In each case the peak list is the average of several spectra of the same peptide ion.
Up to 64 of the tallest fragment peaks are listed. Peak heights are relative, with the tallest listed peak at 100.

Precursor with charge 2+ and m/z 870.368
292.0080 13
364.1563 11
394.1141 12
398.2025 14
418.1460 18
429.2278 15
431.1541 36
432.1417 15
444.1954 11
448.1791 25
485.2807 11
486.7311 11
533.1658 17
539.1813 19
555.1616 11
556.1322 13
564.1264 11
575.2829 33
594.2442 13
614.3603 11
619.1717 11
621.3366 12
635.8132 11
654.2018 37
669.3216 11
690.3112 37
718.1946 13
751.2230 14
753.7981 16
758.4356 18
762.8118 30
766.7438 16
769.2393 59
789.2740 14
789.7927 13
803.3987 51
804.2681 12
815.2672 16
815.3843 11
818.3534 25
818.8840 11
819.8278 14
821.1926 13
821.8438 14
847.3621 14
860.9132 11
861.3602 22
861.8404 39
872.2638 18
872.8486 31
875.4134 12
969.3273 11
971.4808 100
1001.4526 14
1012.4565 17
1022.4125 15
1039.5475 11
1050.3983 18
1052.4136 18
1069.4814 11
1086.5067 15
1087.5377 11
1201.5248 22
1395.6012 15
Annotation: {"394.1141": "internal-YDD", "429.2278": "y4-H2O", "539.1813": "b4", "575.2829": "y5", "654.2018": "b5", "690.3112": "y6", "751.2230": "b6-H2O", "753.7981": "y13-H2O²⁺", "762.8118": "y13²⁺", "769.2393": "b6", "803.3987": "y7", "819.8278": "y14²⁺", "861.3602": "prec-H2O²⁺", "861.8404": "prec-NH3²⁺", "971.4808": "y9", "1022.4125": "a9", "1050.3983": "b9", "1069.4814": "y10-NH3", "1086.5067": "y10", "1201.5248": "y11"}
Hits:
1. TNC(cam)YDDPALDQQGSR | secure
Elemental formula: C69H106N22O29S; Matched intensity: 47%; Backbone bonds with an ion: 8 of 14; Residues the ladder does not order: C3-Y4, P7-A8, Q11-R15

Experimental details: This one is from Zea mays. The fragments were produced by CID.